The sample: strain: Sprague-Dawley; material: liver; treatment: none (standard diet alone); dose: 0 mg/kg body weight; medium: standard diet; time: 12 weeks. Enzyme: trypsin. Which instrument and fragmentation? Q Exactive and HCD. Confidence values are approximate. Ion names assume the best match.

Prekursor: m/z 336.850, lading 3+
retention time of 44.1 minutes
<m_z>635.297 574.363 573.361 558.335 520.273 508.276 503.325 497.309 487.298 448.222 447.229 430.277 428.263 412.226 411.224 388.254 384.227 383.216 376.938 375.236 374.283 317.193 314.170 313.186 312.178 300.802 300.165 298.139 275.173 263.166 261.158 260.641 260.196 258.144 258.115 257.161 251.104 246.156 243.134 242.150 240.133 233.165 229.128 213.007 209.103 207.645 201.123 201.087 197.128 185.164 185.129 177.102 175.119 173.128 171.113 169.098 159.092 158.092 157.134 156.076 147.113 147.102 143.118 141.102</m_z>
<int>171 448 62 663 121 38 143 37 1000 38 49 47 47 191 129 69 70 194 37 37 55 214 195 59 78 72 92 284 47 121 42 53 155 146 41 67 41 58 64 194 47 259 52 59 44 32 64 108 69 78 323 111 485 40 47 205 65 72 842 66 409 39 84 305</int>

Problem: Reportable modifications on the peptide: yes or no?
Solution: Negative.

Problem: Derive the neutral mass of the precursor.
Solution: Using (m/z − 1.00728) × 3, the mass is 1007.528 Da.

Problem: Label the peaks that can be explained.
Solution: 158.09: y1-NH3, 175.12: y1, 233.17: a2, 260.64: y4 2+, 261.16: b2, 312.18: y2, 383.22: y3, 448.22: y7 2+, 520.27: y4, 635.30: y5

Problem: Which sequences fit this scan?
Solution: LFLDHAHR - 99%

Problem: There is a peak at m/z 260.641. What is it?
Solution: That's y4 2+ at m/z 260.641, in other words the last 4 residues (HAHR), charge 2+.

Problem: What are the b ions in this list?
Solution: b2.

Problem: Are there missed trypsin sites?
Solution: No missed sites.

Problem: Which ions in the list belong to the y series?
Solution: y1, y2, y3, y4, y5 and y7.